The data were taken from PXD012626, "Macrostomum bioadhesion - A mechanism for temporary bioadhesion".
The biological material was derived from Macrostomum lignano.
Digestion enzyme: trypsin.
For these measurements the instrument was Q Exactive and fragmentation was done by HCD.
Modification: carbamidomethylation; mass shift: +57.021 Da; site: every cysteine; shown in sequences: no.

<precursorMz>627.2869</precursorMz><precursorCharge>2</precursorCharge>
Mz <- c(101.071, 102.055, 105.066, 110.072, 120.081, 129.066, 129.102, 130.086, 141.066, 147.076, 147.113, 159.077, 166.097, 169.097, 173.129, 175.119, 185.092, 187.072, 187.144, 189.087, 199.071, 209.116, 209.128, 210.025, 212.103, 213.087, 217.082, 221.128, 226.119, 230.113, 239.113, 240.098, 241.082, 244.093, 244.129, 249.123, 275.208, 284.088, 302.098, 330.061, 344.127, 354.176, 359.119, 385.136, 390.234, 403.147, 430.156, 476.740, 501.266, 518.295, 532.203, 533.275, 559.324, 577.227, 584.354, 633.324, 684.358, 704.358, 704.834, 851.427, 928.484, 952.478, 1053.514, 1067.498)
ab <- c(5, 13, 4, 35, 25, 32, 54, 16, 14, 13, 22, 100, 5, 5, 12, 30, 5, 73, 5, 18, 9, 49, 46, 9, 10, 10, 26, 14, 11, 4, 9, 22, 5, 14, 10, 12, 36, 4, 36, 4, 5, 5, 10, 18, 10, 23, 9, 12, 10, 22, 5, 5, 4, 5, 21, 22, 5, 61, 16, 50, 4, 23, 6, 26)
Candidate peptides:
  DADTFADQDKK	almost certain
Elemental formula: C52H80N14O22
Calculated mass: 1252.5572 Da
Precursor error: +1.7 ppm
Share of listed intensity explained: 64%
Cleavages seen: 9 of 10
Measured neutral mass: 1252.559 Da
Order not fixed by the main ion series: D1-A2
Labelled peaks: a2 = 159.08; b2 = 187.07; y6 = 704.36; y1-H2O = 129.10; y7 = 851.43; b3 = 302.10; y2 = 275.21; DT internal = 217.08; y9 = 1067.50; imm F = 120.08; b4 = 403.15; y8 = 952.48; y5 = 633.32; y4 = 518.30; y1 = 147.11; DT-CO internal = 189.09; b4-H2O = 385.14; y1-NH3 = 130.09; DQ internal = 244.09; TF-CO internal = 221.13; TF internal = 249.12; y8++ = 476.74; y4-NH3 = 501.27; DK internal = 244.13; DQD internal = 359.12; y3 = 390.23; DT-H2O internal = 199.07; ADQD internal = 430.16; b5-H2O = 532.20; imm Q = 101.07; b3-H2O = 284.09